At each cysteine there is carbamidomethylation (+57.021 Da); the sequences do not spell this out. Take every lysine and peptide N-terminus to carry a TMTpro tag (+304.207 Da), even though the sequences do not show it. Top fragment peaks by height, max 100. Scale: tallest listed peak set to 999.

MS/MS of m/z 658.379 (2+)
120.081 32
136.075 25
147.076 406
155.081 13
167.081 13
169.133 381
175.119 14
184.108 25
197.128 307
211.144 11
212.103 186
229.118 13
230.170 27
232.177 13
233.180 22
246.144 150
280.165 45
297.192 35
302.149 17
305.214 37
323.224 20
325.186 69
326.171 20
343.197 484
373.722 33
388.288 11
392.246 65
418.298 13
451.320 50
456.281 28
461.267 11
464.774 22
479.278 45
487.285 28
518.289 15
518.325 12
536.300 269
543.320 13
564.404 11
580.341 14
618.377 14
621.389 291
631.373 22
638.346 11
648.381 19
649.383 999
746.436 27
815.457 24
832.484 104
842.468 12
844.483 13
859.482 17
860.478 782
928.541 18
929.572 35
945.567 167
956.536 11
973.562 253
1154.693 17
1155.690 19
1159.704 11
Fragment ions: 147.076 = y1 | 169.133 = PV-CO internal | 184.108 = PN-CO internal | 197.128 = PV internal | 211.144 = LP internal | 212.103 = PN internal | 229.118 = y2-NH3 | 246.144 = y2 | 305.214 = tag ion | 325.186 = y3-H2O | 326.171 = y3-NH3 | 343.197 = y3 | 392.246 = b1 | 456.281 = y4 | 461.267 = b2-H2O | 479.278 = b2 | 518.289 = b3-H2O | 536.300 = b3 | 621.389 = a4 | 631.373 = b4-H2O | 649.383 = b4 | 746.436 = b5 | 832.484 = a6 | 842.468 = b6-H2O | 860.478 = b6 | 945.567 = a7 | 956.536 = b7-NH3 | 973.562 = b7
Candidate: SSGLPNIPVQ (confidence 99%)
Mods: only the fixed ones | Chemical formula: C52[13C]7H99N13[15N]2O18 | Explained intensity: 88% | Backbone bonds with an ion: 9 of 9 | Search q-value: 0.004 | From protein: Transferrin receptor protein 1 (TFRC, P02786) | Location: 326-335 | Taxon: Homo sapiens | Observed mass: 1314.743 Da | Stretches of unproven order: none

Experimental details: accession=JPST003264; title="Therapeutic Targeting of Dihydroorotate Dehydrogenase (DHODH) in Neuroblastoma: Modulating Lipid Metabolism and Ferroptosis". Species sampled: Homo sapiens. Conditions of this sample: strain: SK-N-BE(2)C; material: cells; medium: DMEM with 10% fetal bovine serum; mixed conditions: Regorafenib vs DMSO vehicle, DHODH shRNA knockdown vs LacZ control; fraction: fraction 7. The protease used was trypsin. The peptide ions were fragmented by HCD; the mass spectrometer was Orbitrap Fusion Lumos.